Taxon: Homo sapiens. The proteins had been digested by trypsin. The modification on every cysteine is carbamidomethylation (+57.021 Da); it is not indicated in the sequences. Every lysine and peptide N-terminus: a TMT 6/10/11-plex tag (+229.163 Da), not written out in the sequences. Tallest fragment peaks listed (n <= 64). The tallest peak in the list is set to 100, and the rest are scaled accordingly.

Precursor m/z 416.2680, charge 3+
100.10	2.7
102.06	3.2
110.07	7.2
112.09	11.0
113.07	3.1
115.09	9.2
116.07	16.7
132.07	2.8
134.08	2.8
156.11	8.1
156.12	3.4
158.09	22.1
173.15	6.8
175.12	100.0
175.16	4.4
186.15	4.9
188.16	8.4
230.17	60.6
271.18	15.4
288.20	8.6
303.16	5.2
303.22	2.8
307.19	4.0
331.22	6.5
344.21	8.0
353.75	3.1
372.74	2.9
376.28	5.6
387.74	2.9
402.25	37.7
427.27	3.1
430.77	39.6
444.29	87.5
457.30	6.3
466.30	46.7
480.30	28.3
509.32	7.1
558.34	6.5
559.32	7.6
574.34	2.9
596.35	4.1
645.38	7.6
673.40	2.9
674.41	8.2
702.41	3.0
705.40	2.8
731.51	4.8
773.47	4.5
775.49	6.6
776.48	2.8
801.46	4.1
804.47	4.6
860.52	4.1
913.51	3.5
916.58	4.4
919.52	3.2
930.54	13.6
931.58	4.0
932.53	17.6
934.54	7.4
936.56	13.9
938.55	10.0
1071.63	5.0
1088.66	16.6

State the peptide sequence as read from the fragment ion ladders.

Since the precursor at m/z 416.2680 has charge 3+, its neutral mass is 1245.782 Da.

y series from the C-terminal end, starting value H2O + H+ (19.018):
y1 175.12: +156.10 = R
y2 288.20: +113.08 = L/I
y 444.29: +156.09 = a gap (could be R, or G + V, in either order)
y 559.32: +115.03 = possibly D
y 916.58: +357.26 = K(+229.16)
Difference between MH+ and the last y ion: 330.21 = T with the terminal +229.16

The b series is read from the N-terminus and starts from a proton (1.007):
b1 331.22: +330.21 = T with the terminal +229.16
b 860.52: +529.30 = a stretch that the mass alone does not identify
(MH+ - H2O) less the final b ion: 368.26 = a stretch that the mass alone does not identify

b 860.52 plus y 444.29 differs from the neutral mass plus two protons by 57.01 = G
b 860.52 plus y 288.20 differs from the neutral mass plus two protons by 99.08 = V

These steps get as far as TK<115.03>GVLR, leaving the gaps open. Each L may be isoleucine.

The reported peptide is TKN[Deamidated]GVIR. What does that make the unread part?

115.03: N[Deamidated], 115.027 by calculation
The whole peptide comes to 1245.781 Da, against 1245.782 measured.

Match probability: 0.99
Peak identities: 175.12 -> y1; 288.20 -> y2; 444.29 -> y4; 559.32 -> y5; 916.58 -> y6; 331.22 -> b1; 402.25 -> b3(2+); 860.52 -> b4; 430.77 -> b4(2+); 480.30 -> b5(2+); 158.09 -> y1-NH3; 271.18 -> y2-NH3; 427.27 -> y4-NH3; 303.22 -> a1; 112.09 -> Imm-R-NH3; 230.17 -> tag ion